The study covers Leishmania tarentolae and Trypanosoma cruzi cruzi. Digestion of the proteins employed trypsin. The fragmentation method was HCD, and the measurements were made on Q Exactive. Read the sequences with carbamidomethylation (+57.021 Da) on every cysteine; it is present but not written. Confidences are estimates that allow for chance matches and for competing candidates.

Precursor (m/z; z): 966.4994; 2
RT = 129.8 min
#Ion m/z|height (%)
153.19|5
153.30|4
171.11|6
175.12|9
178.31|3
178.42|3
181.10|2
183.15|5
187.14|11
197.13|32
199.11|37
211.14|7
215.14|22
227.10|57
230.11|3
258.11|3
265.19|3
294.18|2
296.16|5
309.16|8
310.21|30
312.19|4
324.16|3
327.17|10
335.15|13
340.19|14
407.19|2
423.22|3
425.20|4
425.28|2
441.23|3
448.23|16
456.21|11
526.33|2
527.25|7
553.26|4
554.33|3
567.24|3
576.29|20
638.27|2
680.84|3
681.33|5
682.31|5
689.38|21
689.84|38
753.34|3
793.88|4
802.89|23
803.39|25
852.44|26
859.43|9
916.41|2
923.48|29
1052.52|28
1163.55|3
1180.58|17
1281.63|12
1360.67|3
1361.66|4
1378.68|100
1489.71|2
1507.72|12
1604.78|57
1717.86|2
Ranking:
* LTLPEPTQEAYLQLCR (prob. 99%)
Molecular formula: C85H138N22O27S
Precursor mass error: +1.0 ppm
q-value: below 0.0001
Protein match: Large ribosomal subunit protein uL4m (LtaPh_1112600, A0A640KBE3)
Species: Leishmania tarentolae
Measured neutral mass: 1930.984 Da
Residues whose order the peaks leave open: L1-T2
Ions assigned:
175.12: y1
335.15: y2
448.23: y3
576.29: y4
689.38: y5
852.44: y6
923.48: y7
1052.52: y8
1180.58: y9
1281.63: y10
1378.68: y11
689.84: y11^2
1507.72: y12
1604.78: y13
802.89: y13^2
1717.86: y14
859.43: y14^2
215.14: b2
425.28: b4
1163.55: y9-17
1360.67: y11-18
1361.66: y11-17
680.84: y11-18^2
681.33: y11-17^2
1489.71: y12-18
793.88: y13-18^2
197.13: b2-18
310.21: b3-18
187.14: a2
171.11: internal PT-28
181.10: internal PT-18
183.15: internal LP-28
199.11: internal PT
211.14: internal LP
227.10: internal PE
230.11: internal TQ
258.11: internal QE
294.18: internal TLP-18
309.16: internal PTQ-18
312.19: internal TLP
324.16: internal PEP
327.17: internal PTQ
340.19: internal LPE
425.20: internal PEPT
441.23: internal TLPE
456.21: internal EPTQ
527.25: internal PTQEA
553.26: internal PEPTQ
682.31: internal PEPTQE
803.39: y13^2 iso1